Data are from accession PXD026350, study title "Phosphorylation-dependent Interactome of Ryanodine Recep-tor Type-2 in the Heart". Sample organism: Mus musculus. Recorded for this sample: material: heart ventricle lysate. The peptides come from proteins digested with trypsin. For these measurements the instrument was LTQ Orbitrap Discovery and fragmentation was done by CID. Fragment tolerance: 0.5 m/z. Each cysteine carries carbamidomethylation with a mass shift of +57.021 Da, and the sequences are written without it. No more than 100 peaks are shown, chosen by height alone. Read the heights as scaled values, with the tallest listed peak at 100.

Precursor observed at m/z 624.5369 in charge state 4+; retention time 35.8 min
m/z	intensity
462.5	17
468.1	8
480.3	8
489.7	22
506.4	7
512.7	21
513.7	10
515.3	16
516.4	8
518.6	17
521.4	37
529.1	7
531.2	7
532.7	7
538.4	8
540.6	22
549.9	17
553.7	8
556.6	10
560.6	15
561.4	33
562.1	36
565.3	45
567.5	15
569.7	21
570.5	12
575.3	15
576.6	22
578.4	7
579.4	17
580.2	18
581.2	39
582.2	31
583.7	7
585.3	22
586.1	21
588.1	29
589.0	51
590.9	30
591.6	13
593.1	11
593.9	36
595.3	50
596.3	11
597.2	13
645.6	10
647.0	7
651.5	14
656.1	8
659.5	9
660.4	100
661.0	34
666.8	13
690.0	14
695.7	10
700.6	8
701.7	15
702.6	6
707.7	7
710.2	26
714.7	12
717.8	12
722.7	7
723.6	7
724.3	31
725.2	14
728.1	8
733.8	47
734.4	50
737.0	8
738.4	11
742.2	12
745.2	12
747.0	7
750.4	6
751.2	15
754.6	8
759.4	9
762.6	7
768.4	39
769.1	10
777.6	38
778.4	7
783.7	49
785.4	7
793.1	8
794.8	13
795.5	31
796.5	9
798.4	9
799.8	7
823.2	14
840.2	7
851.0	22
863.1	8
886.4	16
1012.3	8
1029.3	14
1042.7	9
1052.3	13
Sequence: VGHGEPSDRADVVM(ox)SM(ox)ATDDFVK
Estimated probability: 0.99
Modifications: oxidation on M14 and oxidation on M16
Precursor mass error: +3.2 ppm
Matched intensity: 27%
Protein: Hydroxysteroid dehydrogenase-like protein 2 (Hsdl2, Q2TPA8)
Residues: 428-450
Protein's organism: Mus musculus
Precursor neutral mass: 2494.118 Da
Assigned peaks: 660.4 b13++, 589.0 y10++, 783.7 b22+++, 733.8 b14++, 777.6 b15++, 561.4 b11++, 724.3 y6, 795.5 y7, 851.0 b16++, 886.4 b17++, 1029.3 y9, 725.2 y6 M+1, 1052.3 b20++, 796.5 y7 M+1, 480.3 b5